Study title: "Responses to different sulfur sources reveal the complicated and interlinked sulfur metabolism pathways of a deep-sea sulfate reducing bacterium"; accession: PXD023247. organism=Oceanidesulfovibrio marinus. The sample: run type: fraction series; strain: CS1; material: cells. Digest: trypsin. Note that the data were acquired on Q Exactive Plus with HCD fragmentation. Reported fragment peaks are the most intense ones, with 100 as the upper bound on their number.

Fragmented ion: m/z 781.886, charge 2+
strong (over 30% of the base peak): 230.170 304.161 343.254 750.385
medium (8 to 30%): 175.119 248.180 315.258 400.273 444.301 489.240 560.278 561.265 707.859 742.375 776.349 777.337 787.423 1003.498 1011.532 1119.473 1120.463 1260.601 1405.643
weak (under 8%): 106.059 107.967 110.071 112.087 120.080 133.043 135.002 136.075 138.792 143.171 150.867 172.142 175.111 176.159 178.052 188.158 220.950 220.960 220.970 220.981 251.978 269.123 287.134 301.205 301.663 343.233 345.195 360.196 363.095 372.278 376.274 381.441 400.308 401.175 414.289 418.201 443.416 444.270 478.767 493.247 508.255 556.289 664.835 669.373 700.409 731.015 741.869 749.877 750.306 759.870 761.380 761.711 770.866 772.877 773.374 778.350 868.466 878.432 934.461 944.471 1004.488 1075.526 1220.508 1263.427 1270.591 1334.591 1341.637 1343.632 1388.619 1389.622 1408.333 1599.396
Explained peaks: immonium R-NH3 112.09; y1 175.12; cleaved tag 230.17; y2-NH3 287.13; y2 304.16; a1 315.26; b1 343.25; y3-NH3 401.18; y3 418.20; b2 444.30; y4 489.24; y5 560.28; precursor-H2O++ 772.88; precursor-NH3++ 773.37; y7 776.35; b5 787.42; b7 1003.50; y10 1119.47
Top candidate: [TMT6plex]-ITPMDTDAANER
Certainty: 99%
Monoisotopic mass: 1561.7609 Da
Share of listed intensity explained: 41%
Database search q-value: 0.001
Protein match: DNA-binding protein (DQK91_02455, A0A6P1ZLI1)
Species: Oceanidesulfovibrio marinus
Precursor neutral mass: 1561.757 Da